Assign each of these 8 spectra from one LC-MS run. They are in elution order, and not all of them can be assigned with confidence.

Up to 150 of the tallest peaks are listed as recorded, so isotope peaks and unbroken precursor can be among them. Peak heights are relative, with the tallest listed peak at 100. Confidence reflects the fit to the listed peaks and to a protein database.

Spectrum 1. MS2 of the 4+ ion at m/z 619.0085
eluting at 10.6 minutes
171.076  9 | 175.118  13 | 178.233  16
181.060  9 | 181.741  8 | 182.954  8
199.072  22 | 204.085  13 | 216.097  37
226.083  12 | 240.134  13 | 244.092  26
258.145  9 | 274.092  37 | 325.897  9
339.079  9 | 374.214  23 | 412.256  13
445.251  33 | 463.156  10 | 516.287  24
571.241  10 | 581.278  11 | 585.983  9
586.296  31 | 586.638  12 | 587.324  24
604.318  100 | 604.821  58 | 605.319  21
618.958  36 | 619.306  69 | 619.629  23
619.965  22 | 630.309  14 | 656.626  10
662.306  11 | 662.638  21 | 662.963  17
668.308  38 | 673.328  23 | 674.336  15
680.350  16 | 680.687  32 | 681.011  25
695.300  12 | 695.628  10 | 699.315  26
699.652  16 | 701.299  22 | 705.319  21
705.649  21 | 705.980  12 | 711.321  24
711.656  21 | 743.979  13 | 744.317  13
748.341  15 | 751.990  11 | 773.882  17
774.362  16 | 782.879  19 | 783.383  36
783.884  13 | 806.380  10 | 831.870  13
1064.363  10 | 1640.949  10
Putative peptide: NEEDEGHSNSS(ph)PRHTEAAAAQR, 0.75; or NEEDEGHSNS(ph)SPRHTEAAAAQR, 0.05; or NEEDEGHS(ph)NSSPRHTEAAAAQR, 0.05
These differ only in where the modification sits.
Fragment ions (first sequence): 175.118 = y1 +R, 374.214 = y3 +AQ, 445.251 = y4 +A, 516.287 = y5 +A, 587.324 = y6 +A, 604.318 = y11++, 831.870 = y15++, 743.979 = y20+++, 244.092 = b2 +NE, 782.879 = y15-H3PO4++, 226.083 = b2-H2O, 216.097 = a2, 604.821 = y11++ isotope, 605.319 = y11++ 2nd isotope, 744.317 = y20+++ isotope

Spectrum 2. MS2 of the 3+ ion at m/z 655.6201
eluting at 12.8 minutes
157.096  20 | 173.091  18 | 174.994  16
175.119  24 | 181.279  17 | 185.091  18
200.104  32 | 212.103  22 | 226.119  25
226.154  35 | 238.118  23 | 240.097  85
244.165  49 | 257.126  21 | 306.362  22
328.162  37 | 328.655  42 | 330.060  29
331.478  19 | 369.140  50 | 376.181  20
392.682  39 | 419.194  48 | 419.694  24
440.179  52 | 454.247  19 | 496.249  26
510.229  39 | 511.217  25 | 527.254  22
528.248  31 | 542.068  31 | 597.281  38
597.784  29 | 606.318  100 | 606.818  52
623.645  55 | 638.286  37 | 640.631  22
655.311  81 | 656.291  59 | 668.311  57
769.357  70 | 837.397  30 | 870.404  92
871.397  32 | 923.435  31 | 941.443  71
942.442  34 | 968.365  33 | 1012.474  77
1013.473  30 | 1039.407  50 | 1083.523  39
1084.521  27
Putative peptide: QQEAAQQAAATTAS(ph)EHSR, 0.95
Elemental formula: C74H122N27O34P | Theoretical neutral mass: 1963.8385 Da | Mass error: -0.0 ppm
Fragment ions: 175.119 = y1 +R, 968.365 = y8, 1039.407 = y9 +A, 257.126 = b2 +QQ, 528.248 = b5 +EAA, 597.281 = y5-H3PO4, 668.311 = y6-H3PO4, 769.357 = y7-H3PO4, 870.404 = y8-H3PO4, 941.443 = y9-H3PO4, 1012.474 = y10-H3PO4, 1083.523 = y11-H3PO4, 240.097 = b2-NH3, 369.140 = b3-NH3, 440.179 = b4-NH3, 510.229 = b5-H2O, 511.217 = b5-NH3, 638.286 = b6-H2O, 837.397 = b8-H2O, 173.091 = internal-AT, 200.104 = internal-AQ, 328.162 = internal-AQQ, 942.442 = y9-H3PO4 isotope, 1013.473 = y10-H3PO4 isotope, 1084.521 = y11-H3PO4 isotope

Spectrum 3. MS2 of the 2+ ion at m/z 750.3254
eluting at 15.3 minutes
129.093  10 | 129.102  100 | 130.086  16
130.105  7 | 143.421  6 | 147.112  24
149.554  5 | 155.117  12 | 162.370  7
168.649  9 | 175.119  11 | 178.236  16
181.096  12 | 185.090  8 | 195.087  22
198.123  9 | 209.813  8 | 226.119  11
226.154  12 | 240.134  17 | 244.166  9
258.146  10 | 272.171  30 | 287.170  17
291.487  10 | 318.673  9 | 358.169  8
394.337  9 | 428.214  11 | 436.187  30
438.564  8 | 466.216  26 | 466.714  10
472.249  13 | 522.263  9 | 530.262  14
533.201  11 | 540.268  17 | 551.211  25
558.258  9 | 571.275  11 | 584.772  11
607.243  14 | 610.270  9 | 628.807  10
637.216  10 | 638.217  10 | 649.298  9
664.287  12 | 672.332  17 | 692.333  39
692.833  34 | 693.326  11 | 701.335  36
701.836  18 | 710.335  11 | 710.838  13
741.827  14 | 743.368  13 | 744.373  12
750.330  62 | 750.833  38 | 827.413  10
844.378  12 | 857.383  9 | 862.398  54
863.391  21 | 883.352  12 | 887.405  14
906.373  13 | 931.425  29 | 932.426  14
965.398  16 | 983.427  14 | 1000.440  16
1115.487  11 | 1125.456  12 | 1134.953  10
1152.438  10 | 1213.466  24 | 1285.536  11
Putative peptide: KSAPSS(ph)PTLDC(cam)EK, 0.95; or KSAPS(ph)SPTLDC(cam)EK, 0.05
These differ only in where the modification sits.
Elemental formula: C58H99N16O26PS | Theoretical neutral mass: 1498.6375 Da | Mass error: -0.8 ppm
Fragment ions (first sequence): 147.112 = y1 +K, 436.187 = y3 +C(cam)E, 551.211 = y4 +D, 664.287 = y5 +L, 862.398 = y7 +PT, 1213.466 = y10 +PSS(ph), 607.243 = y10++, 287.170 = b3 +KSA, 129.102 = y1-H2O, 130.086 = y1-NH3, 258.146 = y2-H2O, 533.201 = y4-H2O, 844.378 = y7-H2O, 1115.487 = y10-H3PO4, 558.258 = y10-H3PO4++, 198.123 = b2-H2O, 931.425 = b9-H2O, 466.216 = b9-H2O++, 701.335 = parent-H3PO4++, 130.105 = y1-H2O isotope, 466.714 = b9-H2O++ isotope, 701.836 = parent-H3PO4++ isotope, 932.426 = b9-H2O isotope

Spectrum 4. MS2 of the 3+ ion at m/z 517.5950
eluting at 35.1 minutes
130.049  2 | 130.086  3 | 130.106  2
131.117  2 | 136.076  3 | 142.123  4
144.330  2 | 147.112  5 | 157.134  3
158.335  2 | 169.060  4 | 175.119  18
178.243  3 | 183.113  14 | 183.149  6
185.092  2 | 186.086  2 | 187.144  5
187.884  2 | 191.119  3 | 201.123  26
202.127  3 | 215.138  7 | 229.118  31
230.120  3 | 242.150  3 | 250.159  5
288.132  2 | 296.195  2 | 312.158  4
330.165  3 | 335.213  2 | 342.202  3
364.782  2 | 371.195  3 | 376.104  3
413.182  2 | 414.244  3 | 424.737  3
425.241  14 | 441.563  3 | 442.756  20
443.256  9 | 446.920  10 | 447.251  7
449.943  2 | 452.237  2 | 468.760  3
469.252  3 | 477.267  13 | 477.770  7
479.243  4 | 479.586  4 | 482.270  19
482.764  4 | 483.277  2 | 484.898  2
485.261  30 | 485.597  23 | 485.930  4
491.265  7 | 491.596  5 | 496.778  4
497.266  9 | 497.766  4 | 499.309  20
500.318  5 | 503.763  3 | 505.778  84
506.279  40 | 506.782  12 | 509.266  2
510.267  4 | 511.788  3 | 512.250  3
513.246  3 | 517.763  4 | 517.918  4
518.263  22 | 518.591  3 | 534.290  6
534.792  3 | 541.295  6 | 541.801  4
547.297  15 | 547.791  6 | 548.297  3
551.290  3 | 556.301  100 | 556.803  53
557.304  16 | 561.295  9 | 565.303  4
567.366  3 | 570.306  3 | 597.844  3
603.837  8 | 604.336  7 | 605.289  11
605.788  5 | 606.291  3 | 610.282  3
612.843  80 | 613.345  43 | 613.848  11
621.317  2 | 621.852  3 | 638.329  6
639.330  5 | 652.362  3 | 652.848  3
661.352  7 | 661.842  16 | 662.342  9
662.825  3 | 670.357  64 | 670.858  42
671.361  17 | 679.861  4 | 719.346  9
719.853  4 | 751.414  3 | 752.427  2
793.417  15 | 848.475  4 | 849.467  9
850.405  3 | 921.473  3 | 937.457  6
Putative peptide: LDLTGS(ph)GGTAVPARR, 0.99
Elemental formula: C61H108N21O24P | Theoretical neutral mass: 1549.7614 Da | Mass error: +1.2 ppm
Fragment ions: 175.119 = y1 +R, 499.309 = y4 +PAR, 250.159 = y4++, 335.213 = y6++ +AV, 414.244 = y8++ +GT, 442.756 = y9++ +G, 605.289 = y12++ +TGS(ph), 719.346 = y14++ +DL, 229.118 = b2 +LD, 342.202 = b3 +L, 477.267 = y10-H3PO4++, 505.778 = y11-H3PO4++, 556.301 = y12-H3PO4++, 612.843 = y13-H3PO4++, 670.357 = y14-H3PO4++, 425.241 = b4-H2O, 201.123 = a2, 187.144 = internal-LT-CO, 215.138 = internal-LT, 312.158 = internal-DLT-H2O, 330.165 = internal-DLT, 202.127 = a2 isotope, 230.120 = b2 isotope, 443.256 = y9++ isotope, 477.770 = y10-H3PO4++ isotope, 506.279 = y11-H3PO4++ isotope, 506.782 = y11-H3PO4++ 2nd isotope, 556.803 = y12-H3PO4++ isotope, 557.304 = y12-H3PO4++ 2nd isotope, 605.788 = y12++ isotope, 606.291 = y12++ 2nd isotope, 613.345 = y13-H3PO4++ isotope, 613.848 = y13-H3PO4++ 2nd isotope, 670.858 = y14-H3PO4++ isotope, 671.361 = y14-H3PO4++ 2nd isotope, 719.853 = y14++ isotope

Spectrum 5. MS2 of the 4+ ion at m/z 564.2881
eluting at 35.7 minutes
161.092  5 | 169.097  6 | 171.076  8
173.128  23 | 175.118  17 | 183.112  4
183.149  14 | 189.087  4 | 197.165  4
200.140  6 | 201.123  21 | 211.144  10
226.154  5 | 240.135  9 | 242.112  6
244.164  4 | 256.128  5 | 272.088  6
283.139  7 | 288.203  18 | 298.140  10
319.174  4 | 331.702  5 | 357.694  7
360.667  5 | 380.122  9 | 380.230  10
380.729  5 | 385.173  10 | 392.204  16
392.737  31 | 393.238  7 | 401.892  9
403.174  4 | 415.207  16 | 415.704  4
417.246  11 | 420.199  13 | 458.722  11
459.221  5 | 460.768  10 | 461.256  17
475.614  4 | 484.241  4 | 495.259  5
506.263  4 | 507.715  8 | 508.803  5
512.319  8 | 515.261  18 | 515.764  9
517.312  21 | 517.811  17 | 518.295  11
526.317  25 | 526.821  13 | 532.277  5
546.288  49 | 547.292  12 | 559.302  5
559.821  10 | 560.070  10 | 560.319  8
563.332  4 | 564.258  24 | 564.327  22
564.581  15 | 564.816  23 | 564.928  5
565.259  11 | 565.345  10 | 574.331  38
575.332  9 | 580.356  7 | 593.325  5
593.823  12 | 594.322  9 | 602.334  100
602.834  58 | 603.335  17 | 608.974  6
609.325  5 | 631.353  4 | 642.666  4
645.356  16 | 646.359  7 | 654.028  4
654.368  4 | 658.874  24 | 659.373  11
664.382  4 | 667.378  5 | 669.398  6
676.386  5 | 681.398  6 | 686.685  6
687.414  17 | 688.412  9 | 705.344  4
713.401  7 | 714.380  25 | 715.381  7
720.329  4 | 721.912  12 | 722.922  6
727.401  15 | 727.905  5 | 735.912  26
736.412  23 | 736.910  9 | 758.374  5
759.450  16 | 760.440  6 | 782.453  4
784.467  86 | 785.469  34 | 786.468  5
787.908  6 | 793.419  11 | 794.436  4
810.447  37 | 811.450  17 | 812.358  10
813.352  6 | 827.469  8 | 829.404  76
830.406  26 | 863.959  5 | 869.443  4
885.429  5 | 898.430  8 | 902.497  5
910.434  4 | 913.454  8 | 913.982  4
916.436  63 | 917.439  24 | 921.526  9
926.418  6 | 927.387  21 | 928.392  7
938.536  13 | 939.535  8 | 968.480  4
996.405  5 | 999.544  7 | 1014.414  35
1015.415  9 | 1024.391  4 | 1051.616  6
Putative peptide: STAAVSYTNY(ph)KKTPPPVPPR, 0.40; or STAAVSYTNYKKT(ph)PPPVPPR, 0.20; or STAAVSY(ph)TNYKKTPPPVPPR, 0.10; or STAAVSYT(ph)NYKKTPPPVPPR, 0.05
These differ only in where the modification sits.
Fragment ions (first sequence): 175.118 = y1 +R, 331.702 = y6++, 759.450 = y7 +P, 380.230 = y7++, 787.908 = y13++, 869.443 = y14++ +Y, 608.974 = y15+++ +S, 189.087 = b2 +ST, 171.076 = b2-H2O, 242.112 = b3-H2O, 161.092 = a2, 380.729 = y7++ isotope
Apparently also in the isolation window: QVRPVTEKLPANHPLLTGQR [z=4] - 574.331 = y5, 580.356 = b5, 681.398 = b6, 687.414 = y6, 784.467 = y7, 810.447 = b7, 921.526 = y8, 938.536 = b8

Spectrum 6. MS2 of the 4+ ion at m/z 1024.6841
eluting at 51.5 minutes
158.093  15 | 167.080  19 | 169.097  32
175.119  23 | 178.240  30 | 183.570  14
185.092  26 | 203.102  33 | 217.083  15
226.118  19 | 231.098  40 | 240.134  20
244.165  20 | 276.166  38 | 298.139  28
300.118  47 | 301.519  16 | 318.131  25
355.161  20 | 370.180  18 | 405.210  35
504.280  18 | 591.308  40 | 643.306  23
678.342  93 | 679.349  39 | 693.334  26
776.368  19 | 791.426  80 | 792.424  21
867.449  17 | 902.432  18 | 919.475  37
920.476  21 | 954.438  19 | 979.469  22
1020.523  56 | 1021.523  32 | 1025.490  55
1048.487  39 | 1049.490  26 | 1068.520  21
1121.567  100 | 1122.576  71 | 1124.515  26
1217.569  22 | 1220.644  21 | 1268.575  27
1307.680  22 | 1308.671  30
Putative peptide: TESVSEASTRPEGES(ph)DPEGADSSC(cam)NESVTTQLSSVETR, 0.30; or TESVSEASTRPEGESDPEGADS(ph)SC(cam)NESVTTQLSSVETR, 0.25; or TESVSEASTRPEGESDPEGADSS(ph)C(cam)NESVTTQLSSVETR, 0.25
These differ only in where the modification sits.
Fragment ions (first sequence): 175.119 = y1 +R, 276.166 = y2 +T, 405.210 = y3 +E, 504.280 = y4 +V, 591.308 = y5 +S, 678.342 = y6 +S, 791.426 = y7 +L, 919.475 = y8 +Q, 1020.523 = y9 +T, 1121.567 = y10 +T, 1220.644 = y11 +V, 1307.680 = y12 +S, 231.098 = b2 +TE, 318.131 = b3 +S, 1048.487 = b10, 158.093 = y1-NH3, 300.118 = b3-H2O, 203.102 = a2, 217.083 = internal-ES, 355.161 = internal-PEGA, 679.349 = y6 isotope, 792.424 = y7 isotope, 920.476 = y8 isotope, 1021.523 = y9 isotope, 1049.490 = b10 isotope, 1122.576 = y10 isotope

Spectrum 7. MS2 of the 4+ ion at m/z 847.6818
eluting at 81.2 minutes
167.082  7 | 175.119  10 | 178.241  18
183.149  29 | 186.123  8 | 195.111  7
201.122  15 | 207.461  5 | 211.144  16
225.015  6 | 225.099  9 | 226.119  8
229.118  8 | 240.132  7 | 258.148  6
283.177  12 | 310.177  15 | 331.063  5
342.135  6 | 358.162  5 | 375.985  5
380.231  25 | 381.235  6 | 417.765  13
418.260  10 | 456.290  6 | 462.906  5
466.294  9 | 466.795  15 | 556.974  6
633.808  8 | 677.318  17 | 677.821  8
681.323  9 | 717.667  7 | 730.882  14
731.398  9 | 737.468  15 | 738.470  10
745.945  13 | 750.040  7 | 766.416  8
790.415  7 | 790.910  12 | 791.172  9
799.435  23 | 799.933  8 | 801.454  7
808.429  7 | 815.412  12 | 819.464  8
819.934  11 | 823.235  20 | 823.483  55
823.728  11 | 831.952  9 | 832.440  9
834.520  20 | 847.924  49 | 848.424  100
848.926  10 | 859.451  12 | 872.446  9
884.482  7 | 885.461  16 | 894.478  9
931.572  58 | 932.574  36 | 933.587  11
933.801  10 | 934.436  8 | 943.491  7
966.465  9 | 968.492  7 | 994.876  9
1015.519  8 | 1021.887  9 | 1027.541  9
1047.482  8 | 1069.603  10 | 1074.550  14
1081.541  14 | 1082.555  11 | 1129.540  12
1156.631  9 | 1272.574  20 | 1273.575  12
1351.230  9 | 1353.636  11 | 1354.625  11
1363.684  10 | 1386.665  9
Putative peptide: LPPGKPGVGDVSRPFS(ph)PPIHSSS(ph)PPPIAPLAR, 0.35; or LPPGKPGVGDVSRPFS(ph)PPIHS(ph)SSPPPIAPLAR, 0.25; or LPPGKPGVGDVSRPFSPPIHS(ph)SS(ph)PPPIAPLAR, 0.10; or LPPGKPGVGDVSRPFS(ph)PPIHSS(ph)SPPPIAPLAR, 0.10
These differ only in where the modification sits.
Fragment ions (first sequence): 175.119 = y1 +R, 456.290 = y4 +PLA, 737.468 = y7 +PIA, 834.520 = y8 +P, 417.765 = y8++, 931.572 = y9 +P, 466.294 = y9++, 211.144 = b2 +LP, 1081.541 = y10-NH3, 1015.519 = y19-H3PO4++, 884.482 = b18-H3PO4++, 183.149 = a2, 283.177 = internal-PGK, 380.231 = internal-PPGK, 381.235 = internal-PPGK isotope, 738.470 = y7 isotope, 932.574 = y9 isotope

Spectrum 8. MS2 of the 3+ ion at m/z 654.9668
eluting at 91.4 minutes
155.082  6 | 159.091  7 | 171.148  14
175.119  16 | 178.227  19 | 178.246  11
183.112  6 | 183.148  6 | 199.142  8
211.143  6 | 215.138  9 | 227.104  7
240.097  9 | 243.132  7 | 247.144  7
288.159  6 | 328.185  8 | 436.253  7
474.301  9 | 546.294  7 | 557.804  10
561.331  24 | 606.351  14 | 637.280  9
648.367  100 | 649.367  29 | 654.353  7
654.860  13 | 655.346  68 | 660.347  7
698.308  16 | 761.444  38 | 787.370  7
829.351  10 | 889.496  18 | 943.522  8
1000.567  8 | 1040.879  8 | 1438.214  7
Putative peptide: S(ph)SSSQGSLMEQISSVVTR, 0.20; or SS(ph)SSQGSLMEQISSVVTR, 0.20; or SSSSQGS(ph)LMEQISSVVTR, 0.20; or SSSS(ph)QGSLMEQISSVVTR, 0.20
These differ only in where the modification sits.
Fragment ions (first sequence): 175.119 = y1 +R, 474.301 = y4 +VVT, 561.331 = y5 +S, 648.367 = y6 +S, 761.444 = y7 +I, 889.496 = y8 +Q, 436.253 = y8-H2O++, 171.148 = internal-VV-CO, 199.142 = internal-VV, 649.367 = y6 isotope

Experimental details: Organism: Mus musculus. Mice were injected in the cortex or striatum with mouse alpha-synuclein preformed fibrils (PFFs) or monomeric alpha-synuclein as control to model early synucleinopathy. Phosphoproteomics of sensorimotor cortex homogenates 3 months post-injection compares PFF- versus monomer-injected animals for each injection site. Experimental condition: strain: C57; material: sensorimotor cortex homogenate; treatment: alpha-synuclein preformed fibrils; time: 3 months post-injection; extract: phosphopeptide enrichment (PolyMAC). Enzyme: trypsin. Which instrument and fragmentation? Orbitrap Fusion Lumos and HCD.